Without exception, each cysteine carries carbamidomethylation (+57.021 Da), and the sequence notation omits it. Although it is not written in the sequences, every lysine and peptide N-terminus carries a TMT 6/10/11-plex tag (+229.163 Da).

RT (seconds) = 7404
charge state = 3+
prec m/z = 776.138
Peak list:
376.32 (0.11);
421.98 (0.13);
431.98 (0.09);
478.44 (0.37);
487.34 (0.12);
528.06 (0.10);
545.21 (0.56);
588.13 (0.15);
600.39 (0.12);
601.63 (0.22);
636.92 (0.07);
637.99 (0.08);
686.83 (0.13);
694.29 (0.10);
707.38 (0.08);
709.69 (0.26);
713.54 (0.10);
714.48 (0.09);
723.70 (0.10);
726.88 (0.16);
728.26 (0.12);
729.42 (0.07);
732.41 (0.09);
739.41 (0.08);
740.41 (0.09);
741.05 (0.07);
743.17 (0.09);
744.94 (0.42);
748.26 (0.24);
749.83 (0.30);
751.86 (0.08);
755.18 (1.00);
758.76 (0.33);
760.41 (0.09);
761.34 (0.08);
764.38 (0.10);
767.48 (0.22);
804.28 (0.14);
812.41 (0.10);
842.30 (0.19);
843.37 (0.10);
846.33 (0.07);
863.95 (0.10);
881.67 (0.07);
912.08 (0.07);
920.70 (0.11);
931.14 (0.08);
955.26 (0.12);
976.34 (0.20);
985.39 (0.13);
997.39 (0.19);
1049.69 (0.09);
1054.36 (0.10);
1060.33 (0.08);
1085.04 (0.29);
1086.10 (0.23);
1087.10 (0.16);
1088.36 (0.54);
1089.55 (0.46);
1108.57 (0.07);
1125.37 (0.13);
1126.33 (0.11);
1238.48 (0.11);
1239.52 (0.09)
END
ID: QELQNLVAIPEKEK (very strong)
Modifications: only the fixed ones
Intensity explained: 30%
Source protein: bMERB domain-containing protein 1 (BMERB1, Q96MC5)
Position in protein: 92-105
Taxon: Homo sapiens
Observed mass: 2325.392 Da
Stretches of unproven order: P10-K14
Ions assigned:
y5²⁺	545.21
y5	1088.36
y5 iso1	1089.55
b5	842.30
b8	1125.37
y13²⁺	985.39
b4	728.26
b6	955.26
b8 iso1	1126.33
b9	1238.48
y12²⁺	920.70
y11²⁺	863.95
b7	1054.36
b5 iso1	843.37
y9²⁺	743.17
b9 iso1	1239.52
y7²⁺	636.92
b4 iso1	729.42

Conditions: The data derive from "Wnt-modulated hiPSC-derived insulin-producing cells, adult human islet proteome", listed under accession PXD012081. Sample: Homo sapiens. Conditions of this sample: run type: fraction series; material: hiPSC-derived pancreatic endocrine cells and adult pancreatic islets (mixed in TMT pool); extract: basic pH reversed-phase peptide fraction. Peptides were generated by digestion with trypsin. Fragmentation by CID; spectra measured on Orbitrap Fusion. Expect fragment mass errors of up to 0.5 m/z.